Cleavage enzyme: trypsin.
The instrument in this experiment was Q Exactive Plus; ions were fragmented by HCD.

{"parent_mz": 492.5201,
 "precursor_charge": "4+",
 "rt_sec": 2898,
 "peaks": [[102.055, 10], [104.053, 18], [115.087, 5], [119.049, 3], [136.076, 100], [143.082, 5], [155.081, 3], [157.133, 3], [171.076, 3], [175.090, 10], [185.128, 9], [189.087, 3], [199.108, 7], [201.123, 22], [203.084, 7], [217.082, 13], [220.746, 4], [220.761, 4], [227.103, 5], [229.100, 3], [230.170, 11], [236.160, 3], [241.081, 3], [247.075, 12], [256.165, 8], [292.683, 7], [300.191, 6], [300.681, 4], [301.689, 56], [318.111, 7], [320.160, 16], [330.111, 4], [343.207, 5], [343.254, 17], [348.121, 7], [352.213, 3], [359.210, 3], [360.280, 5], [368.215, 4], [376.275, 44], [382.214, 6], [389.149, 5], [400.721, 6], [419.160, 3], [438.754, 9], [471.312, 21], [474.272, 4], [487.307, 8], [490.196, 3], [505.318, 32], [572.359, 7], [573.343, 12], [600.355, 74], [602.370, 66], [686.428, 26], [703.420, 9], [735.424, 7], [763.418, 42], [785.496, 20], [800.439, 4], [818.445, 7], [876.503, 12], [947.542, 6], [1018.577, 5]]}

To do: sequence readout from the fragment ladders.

A precursor at m/z 492.5201 with charge 4+ means a neutral mass of 1966.051 Da.

The y ions, taken from the C-terminus, build up from water plus a proton (19.018):
y1 376.275: +357.257 = K(+229.16)
y2 505.318: +129.043 = E
y3 602.370: +97.052 = P
y4 703.420: +101.050 = T
y5 818.445: +115.025 = D
The whole peptide (MH+) lies 1148.61 above the last y ion, matching residues not identified by this step

The b series goes from the N-terminus, and its starting value is a proton (1.007):
b1 343.254: +342.247 = L/I with the terminal +229.16
b2 471.312: +128.058 = Q
b3 600.355: +129.043 = E
b4 763.418: +163.063 = Y
b5 876.503: +113.085 = L/I
b6 947.542: +71.039 = A
b7 1018.577: +71.035 = A

b 1018.577 plus y 818.445 differs from the neutral mass plus two protons by 131.04 = M

Assigned peptide [TMT6plex]-IQEYLAAMDTPEK[TMT6plex], theoretical mass 1966.049 Da. The masses do not tell L from I, so that choice is not read from the ladders.

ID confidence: 0.99
Assigned peaks:
  376.275 y1 +K[TMT6plex]
  505.318 y2 +E
  602.370 y3 +P
  301.689 y3^2
  703.420 y4 +T
  352.213 y4^2
  818.445 y5 +D
  343.254 b1 +[TMT6plex]-I
  471.312 b2 +Q
  600.355 b3 +E
  763.418 b4 +Y
  876.503 b5 +L
  947.542 b6 +A
  1018.577 b7 +A
  487.307 y2-H2O
  292.683 y3-H2O^2
  343.207 y4-H2O^2
  800.439 y5-H2O
  400.721 y5-H2O^2
  572.359 a3
  735.424 a4
  115.087 int. AA-CO
  143.082 int. AA
  157.133 int. LA-CO
  175.090 int. AM-CO
  185.128 int. LA
  189.087 int. DT-CO
  199.108 int. TP
  203.084 int. AM
  217.082 int. DT
  227.103 int. PE
  247.075 int. MD
  256.165 int. LAA
  318.111 int. AMD
  330.111 int. MDT-H2O
  348.121 int. MDT
  389.149 int. AAMD
  419.160 int. AMDT
  102.055 imm(E)
  104.053 imm(M)
  136.076 imm(Y)
  230.170 cleaved tag